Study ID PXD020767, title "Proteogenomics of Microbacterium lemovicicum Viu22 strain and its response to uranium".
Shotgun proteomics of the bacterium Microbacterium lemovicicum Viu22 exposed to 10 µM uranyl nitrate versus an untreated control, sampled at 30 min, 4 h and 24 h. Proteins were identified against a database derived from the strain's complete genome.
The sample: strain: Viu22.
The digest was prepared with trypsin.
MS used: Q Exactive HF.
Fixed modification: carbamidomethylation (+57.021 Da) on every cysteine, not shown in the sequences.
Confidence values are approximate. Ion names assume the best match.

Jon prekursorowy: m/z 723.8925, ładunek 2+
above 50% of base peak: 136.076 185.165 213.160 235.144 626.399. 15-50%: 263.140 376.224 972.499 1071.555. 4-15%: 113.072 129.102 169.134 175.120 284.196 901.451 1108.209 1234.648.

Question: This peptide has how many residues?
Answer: Its length is 13 residues.

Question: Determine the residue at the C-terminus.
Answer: It is arginine (R).

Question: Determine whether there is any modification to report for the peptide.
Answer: Negative.

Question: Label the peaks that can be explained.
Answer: y1 175.120 | y6 626.399 | y8 901.451 | y9 972.499 | y10 1071.555 | y11 1234.648 | b2 213.160 | b3 376.224 | a2 185.165 | int. VY-CO 235.144 | int. VY 263.140 | int. VAL 284.196 | Y immonium 136.076

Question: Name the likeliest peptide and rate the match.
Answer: IVYVACDPVALAR
Probability correct: 99%

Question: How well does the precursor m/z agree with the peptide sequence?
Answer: m/z calculated: 723.8923. Resulting error: +0.3 ppm.

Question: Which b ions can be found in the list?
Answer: b2 and b3.

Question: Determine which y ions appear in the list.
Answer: y1, y6, y8, y9, y10 and y11.